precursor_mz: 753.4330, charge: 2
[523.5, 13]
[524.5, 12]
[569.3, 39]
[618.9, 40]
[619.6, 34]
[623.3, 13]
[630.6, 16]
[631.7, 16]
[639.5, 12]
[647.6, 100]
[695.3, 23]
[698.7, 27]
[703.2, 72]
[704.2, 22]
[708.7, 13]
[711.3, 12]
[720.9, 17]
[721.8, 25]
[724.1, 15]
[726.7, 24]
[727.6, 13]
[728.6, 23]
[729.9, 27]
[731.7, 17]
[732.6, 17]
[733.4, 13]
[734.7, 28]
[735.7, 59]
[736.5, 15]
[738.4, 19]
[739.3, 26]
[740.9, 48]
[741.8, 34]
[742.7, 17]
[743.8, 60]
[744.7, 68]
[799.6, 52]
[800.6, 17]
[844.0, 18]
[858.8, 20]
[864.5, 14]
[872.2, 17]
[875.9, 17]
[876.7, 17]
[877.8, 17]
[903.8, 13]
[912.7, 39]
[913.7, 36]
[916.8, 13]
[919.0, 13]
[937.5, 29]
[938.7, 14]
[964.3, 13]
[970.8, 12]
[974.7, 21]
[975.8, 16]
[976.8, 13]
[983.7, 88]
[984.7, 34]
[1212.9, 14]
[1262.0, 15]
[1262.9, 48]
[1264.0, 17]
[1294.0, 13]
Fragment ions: y5+ at 569.3 | y6+ at 698.7 | y7+ at 799.6 | y8+ at 912.7 | y9+ at 983.7 | y12++ at 618.9 | y13+ at 1294.0 | y13++ at 647.6 | b6+ at 523.5 | b10+ at 937.5 | b13+ at 1262.9 | p-H2O++ at 744.7 | y7+ isotope at 800.6 | b10+ isotope at 938.7 | y9+ isotope at 984.7 | b13+ isotope at 1264.0
Peptide: VLGPGVAITEPDIPK
Estimated probability: 99%
Chemical formula: C69H116N16O21 | Monoisotopic mass: 1504.8501 Da | Mass error: +0.9 ppm | Backbone bonds with an ion: 8 of 14 | Neutral mass: 1504.851 Da | Order not shown by the fragments: V1-L2, P4-V6, P11-I13, P14-K15

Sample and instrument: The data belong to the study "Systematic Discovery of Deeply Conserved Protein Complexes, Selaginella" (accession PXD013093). Species: Selaginella moellendorffii. Sample details: run type: fraction series; material: green tissue; extract: native protein extract, size exclusion chromatography; fraction: SEC fraction 12. Proteolysis was carried out with trypsin. The experiment used Orbitrap Fusion Lumos as its mass spectrometer. Low-resolution MS/MS; allow 0.5 m/z on fragment masses.